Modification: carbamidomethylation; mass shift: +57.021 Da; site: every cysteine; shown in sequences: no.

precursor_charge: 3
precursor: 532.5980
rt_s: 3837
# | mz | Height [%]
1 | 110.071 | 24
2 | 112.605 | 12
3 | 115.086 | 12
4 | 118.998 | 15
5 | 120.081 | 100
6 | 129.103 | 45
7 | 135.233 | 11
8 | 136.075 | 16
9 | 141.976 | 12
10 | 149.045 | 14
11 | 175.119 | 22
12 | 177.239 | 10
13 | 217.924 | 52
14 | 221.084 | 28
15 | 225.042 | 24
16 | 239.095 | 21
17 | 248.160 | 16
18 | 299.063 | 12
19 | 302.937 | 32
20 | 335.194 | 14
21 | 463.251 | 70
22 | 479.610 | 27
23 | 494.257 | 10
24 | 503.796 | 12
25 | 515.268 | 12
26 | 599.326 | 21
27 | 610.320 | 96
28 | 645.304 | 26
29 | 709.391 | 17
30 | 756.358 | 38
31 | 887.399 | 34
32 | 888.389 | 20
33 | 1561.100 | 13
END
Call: KTYTFDMVFGASTK (confident, 99%)
Monoisotopic mass: 1594.7701 Da | Cleavages seen: 7 of 13 | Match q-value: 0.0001 | Source protein: Kinesin-like protein KIF11 (KIF11, P52732) | Protein positions: 64-77 | Species: Homo sapiens | Residues whose order the peaks leave open: K1-T4, F5-D6, G10-A11, T13-K14
Matched peaks: 120.081 = imm. F, 129.103 = y1-H2O, 136.075 = imm. Y, 248.160 = y2, 335.194 = y3, 463.251 = y5, 494.257 = b4, 610.320 = y6, 709.391 = y7, 756.358 = b6, 887.399 = b7

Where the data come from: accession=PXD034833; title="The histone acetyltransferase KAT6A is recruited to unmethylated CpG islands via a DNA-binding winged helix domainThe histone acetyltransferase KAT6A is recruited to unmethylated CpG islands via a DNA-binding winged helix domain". Sample organism: Homo sapiens. The sample: strain: HEK293; material: cells; extract: FLAG immunoprecipitation. The peptides come from proteins digested with trypsin. Instrument: Q Exactive HF (fragmentation by HCD).